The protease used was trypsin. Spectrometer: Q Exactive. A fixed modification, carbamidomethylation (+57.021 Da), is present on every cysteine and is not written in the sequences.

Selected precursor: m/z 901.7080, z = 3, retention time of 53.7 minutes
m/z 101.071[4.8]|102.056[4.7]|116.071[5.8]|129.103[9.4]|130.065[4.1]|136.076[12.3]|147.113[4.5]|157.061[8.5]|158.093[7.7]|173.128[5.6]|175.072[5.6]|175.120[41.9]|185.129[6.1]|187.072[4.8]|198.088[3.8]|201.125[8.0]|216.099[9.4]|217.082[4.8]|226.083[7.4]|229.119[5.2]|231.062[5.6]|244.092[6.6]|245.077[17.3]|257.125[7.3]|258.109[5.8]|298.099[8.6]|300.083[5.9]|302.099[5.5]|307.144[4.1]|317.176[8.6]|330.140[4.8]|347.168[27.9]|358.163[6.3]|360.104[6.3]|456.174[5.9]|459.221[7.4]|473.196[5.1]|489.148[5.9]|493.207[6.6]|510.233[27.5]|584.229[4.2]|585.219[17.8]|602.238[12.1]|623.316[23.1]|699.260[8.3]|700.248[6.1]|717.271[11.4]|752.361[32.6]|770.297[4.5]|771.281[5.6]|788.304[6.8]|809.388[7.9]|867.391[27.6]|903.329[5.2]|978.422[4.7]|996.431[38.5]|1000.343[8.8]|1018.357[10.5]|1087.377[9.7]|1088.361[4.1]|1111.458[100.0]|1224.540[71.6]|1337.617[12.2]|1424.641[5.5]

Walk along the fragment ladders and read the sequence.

The neutral mass calculated from the precursor m/z 901.7080 and charge 3+ is 2702.102 Da.

y series from the C-terminal end, starting value H2O + H+ (19.018):
y1 175.120: +156.102 = R
y3 347.168: +172.048 = possibly D + G (order not shown)
y4 510.233: +163.065 = Y
y5 623.316: +113.083 = L/I
y6 752.361: +129.045 = E
y7 867.391: +115.030 = D
y8 996.431: +129.040 = E
y9 1111.458: +115.027 = D
y10 1224.540: +113.082 = L/I
y11 1337.617: +113.077 = L/I
y12 1424.641: +87.024 = S
The gap from the last y ion to the whole peptide (MH+) is 1278.47, which corresponds to a gap, left open

Take a proton (1.007) as the start and read the b series from the N-terminus:
b2 258.109: +257.102 = possibly A + W, or C(+57.02) + P, or E + Q (order not shown)
b4 473.196: +215.087 = possibly N + T, or Q + S (order not shown)
b5 602.238: +129.042 = E
b6 717.271: +115.033 = D
b7 788.304: +71.033 = A
b8 903.329: +115.025 = D
b9 1018.357: +115.028 = D

b 1018.357 plus y 1424.641 differs from the neutral mass plus two protons by 261.12 = possibly F + N (order not shown)

Combined: [257.102 Da][215.087 Da]EDADD[261.12 Da]SLLDEDELY[172.048 Da]R. These steps give only the mass of each gap. I and L are not distinguished.

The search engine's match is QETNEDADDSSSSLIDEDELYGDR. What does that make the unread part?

257.102 Da is QE, whose residues add up to 257.101.
215.087 Da is TN, whose residues add up to 215.091.
261.12 Da is SSS, whose residues add up to 261.096.
172.048 Da is GD, whose residues add up to 172.048.
Its calculated mass is 2702.095 Da, and the precursor gives 2702.102.

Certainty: 0.99
Assignments: a1 (101.071), E immonium (102.056), Y immonium (136.076), int. SS-18 (157.061), y1-17 (158.093), int. SL-28 (173.128), int. SS (175.072), y1 (175.120), int. DA (187.072), int. TN-18 (198.088), int. SL (201.125), int. TN (216.099), int. ED-28 (217.082), int. NE-18 (226.083), int. ID (229.119), int. DD (231.062), int. NE (244.092), int. ED (245.077), b2 (258.109), int. DAD (302.099), y3-17 (330.140), y3 (347.168), int. IDE (358.163), int. DED (360.104), b4-17 (456.174), b4 (473.196), int. DEDE (489.148), y4-17 (493.207), y4 (510.233), b5-18 (584.229), b5-17 (585.219), b5 (602.238), y5 (623.316), b6-18 (699.260), b6-17 (700.248), b6 (717.271), y6 (752.361), b7-18 (770.297), b7-17 (771.281), b7 (788.304), y7 (867.391), b8 (903.329), y8-18 (978.422), y8 (996.431), b9-18 (1000.343), b9 (1018.357), b10-18 (1087.377), b10-17 (1088.361), y9 (1111.458), y10 (1224.540), y11 (1337.617), y12 (1424.641)